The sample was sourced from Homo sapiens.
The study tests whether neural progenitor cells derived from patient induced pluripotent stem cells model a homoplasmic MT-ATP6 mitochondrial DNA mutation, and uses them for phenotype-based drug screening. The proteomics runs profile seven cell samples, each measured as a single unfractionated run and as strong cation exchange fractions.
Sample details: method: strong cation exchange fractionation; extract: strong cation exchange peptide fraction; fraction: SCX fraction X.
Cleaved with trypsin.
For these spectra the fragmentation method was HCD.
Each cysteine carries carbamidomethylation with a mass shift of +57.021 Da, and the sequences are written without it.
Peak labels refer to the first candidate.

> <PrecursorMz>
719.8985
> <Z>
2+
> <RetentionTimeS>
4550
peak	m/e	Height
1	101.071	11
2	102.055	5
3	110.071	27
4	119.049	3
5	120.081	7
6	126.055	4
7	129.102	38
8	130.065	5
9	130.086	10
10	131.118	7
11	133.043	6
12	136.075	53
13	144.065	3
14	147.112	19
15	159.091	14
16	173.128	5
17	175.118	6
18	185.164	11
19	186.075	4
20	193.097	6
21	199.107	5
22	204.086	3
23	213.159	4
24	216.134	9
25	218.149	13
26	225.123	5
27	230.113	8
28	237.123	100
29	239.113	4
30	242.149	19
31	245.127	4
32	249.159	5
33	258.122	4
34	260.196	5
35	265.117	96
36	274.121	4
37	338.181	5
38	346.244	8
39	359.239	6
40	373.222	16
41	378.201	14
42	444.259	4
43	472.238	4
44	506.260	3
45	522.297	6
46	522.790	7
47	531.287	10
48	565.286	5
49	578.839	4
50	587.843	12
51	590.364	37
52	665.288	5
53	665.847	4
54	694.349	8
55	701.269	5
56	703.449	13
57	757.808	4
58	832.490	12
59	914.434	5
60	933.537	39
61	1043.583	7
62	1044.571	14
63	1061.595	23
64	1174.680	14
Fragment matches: {"y1 +K": 147.112, "y2 +A": 218.149, "y3 +K": 346.244, "y5 +PF": 590.364, "y6 +L": 703.449, "y7 +E": 832.490, "y8 +T": 933.537, "y9 +Q": 1061.595, "y10 +I": 1174.680, "y10 2+": 587.843, "b2 +TY": 265.117, "b3 +I": 378.201, "b4 +Q": 506.260, "y1-H2O": 129.102, "y1-NH3": 130.086, "y9-H2O": 1043.583, "y9-NH3": 1044.571, "y9-H2O 2+": 522.297, "y9-NH3 2+": 522.790, "y10-H2O 2+": 578.839, "a2": 237.123, "internal QT": 230.113, "internal IQ": 242.149, "internal PF": 245.127, "internal PFK": 373.222, "internal PFKA": 444.259, "internal IQTE": 472.238, "imm(Q)": 101.071, "imm(E)": 102.055, "imm(F)": 120.081, "imm(Y)": 136.075}
Top hit: TYIQTELPFKAK - very high
Chemical formula: C68H107N15O19 | Calculated mass: 1437.7868 Da | Error: -3.0 ppm | Intensity explained: 75% | Protein match: Protein Wiz (WIZ, O95785) | Location: 1373-1384 | Protein's organism: Homo sapiens | Observed mass: 1437.782 Da